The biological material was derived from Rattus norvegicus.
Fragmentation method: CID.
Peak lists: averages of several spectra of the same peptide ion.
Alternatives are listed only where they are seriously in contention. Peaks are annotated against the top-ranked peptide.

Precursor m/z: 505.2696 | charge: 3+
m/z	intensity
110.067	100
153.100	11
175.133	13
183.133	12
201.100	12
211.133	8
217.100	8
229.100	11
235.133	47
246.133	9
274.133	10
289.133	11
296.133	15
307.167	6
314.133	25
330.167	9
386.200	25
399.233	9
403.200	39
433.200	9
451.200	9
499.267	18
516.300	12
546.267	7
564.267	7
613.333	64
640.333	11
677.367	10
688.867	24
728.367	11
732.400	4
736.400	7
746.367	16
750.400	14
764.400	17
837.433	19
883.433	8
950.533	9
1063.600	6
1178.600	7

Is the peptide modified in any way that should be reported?
Negative.

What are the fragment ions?
ion	m/z
a1	110.067
PM-CO internal	201.100
b2-H2O	217.100
PM internal	229.100
y2-NH3	289.133
y5^2	307.167
PTD internal	314.133
b6-H2O^2	330.167
y3-NH3	386.200
y3	403.200
b4-H2O	433.200
b4	451.200
precursor-H2O^3	499.267
y4	516.300
b5-H2O	546.267
b5	564.267
y5	613.333
y11^2	640.333
b6	677.367
y12^2	688.867
a7	736.400
b7-H2O	746.367
y6	750.400
b7	764.400
y7	837.433
b8-H2O	883.433
y8	950.533
y9	1063.600
y10	1178.600

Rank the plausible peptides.
HPTDLLSHPLPMR
Certainty: secure, 99%
Close rivals: none in contention

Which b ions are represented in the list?
b4, b5, b6 and b7.

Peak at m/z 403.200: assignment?
For m/z 403.200, the assignment is y3: the last 3 residues (PMR), charge 1+.

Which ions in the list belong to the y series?
y3, y4, y5, y6, y7, y8, y9, y10, y11 and y12.

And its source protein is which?
Protein bassoon (Bsn, O88778), residues 2040 to 2052.